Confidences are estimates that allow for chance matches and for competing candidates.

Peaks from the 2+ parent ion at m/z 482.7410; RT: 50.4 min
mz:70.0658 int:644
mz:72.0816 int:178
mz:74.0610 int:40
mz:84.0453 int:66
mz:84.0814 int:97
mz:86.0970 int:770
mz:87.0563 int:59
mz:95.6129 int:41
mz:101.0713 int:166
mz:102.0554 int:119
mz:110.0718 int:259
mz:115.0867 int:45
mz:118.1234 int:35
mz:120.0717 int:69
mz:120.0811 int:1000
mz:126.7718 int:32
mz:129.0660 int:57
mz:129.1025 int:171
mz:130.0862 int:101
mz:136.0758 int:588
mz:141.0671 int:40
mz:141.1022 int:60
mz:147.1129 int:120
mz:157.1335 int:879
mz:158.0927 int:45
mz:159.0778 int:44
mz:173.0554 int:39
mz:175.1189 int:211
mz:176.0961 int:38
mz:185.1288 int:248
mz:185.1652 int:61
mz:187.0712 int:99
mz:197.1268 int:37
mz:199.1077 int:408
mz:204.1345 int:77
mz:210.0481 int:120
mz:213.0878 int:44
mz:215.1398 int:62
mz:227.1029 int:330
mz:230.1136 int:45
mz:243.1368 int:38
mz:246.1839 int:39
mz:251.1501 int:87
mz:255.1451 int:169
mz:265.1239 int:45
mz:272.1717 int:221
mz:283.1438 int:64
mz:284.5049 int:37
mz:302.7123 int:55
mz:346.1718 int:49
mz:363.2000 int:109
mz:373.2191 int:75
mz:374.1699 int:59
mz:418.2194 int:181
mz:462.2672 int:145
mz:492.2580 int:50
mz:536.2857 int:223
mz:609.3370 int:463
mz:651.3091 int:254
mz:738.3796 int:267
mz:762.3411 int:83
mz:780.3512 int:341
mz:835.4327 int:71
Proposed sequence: ALEDYTPR
Probability correct: 99%
Formula: C42H65N11O15; Error: +1.3 ppm; Explained intensity: 50%; Protein's organism: Caenorhabditis elegans; Precursor neutral mass: 963.467 Da; Stretches of unproven order: A1-L2
Labelled peaks:
mz:70.0658 int:644 [P immonium]
mz:72.0816 int:178 [none]
mz:74.0610 int:40 [T immonium]
mz:84.0453 int:66 [E-H2O immonium]
mz:84.0814 int:97 [none]
mz:86.0970 int:770 [L/I immonium]
mz:87.0563 int:59 [none]
mz:95.6129 int:41 [none]
mz:101.0713 int:166 [none]
mz:102.0554 int:119 [E immonium]
mz:110.0718 int:259 [none]
mz:115.0867 int:45 [none]
mz:118.1234 int:35 [none]
mz:120.0717 int:69 [none]
mz:120.0811 int:1000 [none]
mz:126.7718 int:32 [none]
mz:129.0660 int:57 [none]
mz:129.1025 int:171 [none]
mz:130.0862 int:101 [none]
mz:136.0758 int:588 [Y immonium]
mz:141.0671 int:40 [none]
mz:141.1022 int:60 [none]
mz:147.1129 int:120 [none]
mz:157.1335 int:879 [a2]
mz:158.0927 int:45 [y1-NH3]
mz:159.0778 int:44 [none]
mz:173.0554 int:39 [none]
mz:175.1189 int:211 [y1]
mz:176.0961 int:38 [none]
mz:185.1288 int:248 [b2]
mz:185.1652 int:61 [none]
mz:187.0712 int:99 [none]
mz:197.1268 int:37 [none]
mz:199.1077 int:408 [int(TP)]
mz:204.1345 int:77 [none]
mz:210.0481 int:120 [none]
mz:213.0878 int:44 [none]
mz:215.1398 int:62 [none]
mz:227.1029 int:330 [none]
mz:230.1136 int:45 [none]
mz:243.1368 int:38 [none]
mz:246.1839 int:39 [none]
mz:251.1501 int:87 [none]
mz:255.1451 int:169 [y2-NH3]
mz:265.1239 int:45 [none]
mz:272.1717 int:221 [y2]
mz:283.1438 int:64 [none]
mz:284.5049 int:37 [none]
mz:302.7123 int:55 [none]
mz:346.1718 int:49 [none]
mz:363.2000 int:109 [none]
mz:373.2191 int:75 [y3]
mz:374.1699 int:59 [none]
mz:418.2194 int:181 [none]
mz:462.2672 int:145 [none]
mz:492.2580 int:50 [none]
mz:536.2857 int:223 [y4]
mz:609.3370 int:463 [none]
mz:651.3091 int:254 [y5]
mz:738.3796 int:267 [none]
mz:762.3411 int:83 [y6-H2O]
mz:780.3512 int:341 [y6]
mz:835.4327 int:71 [none]

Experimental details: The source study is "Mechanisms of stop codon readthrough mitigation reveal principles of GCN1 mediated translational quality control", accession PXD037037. Organisms in this study: Caenorhabditis elegans and Homo sapiens. Proteolysis was carried out with trypsin. Acquired on Q Exactive HF with HCD.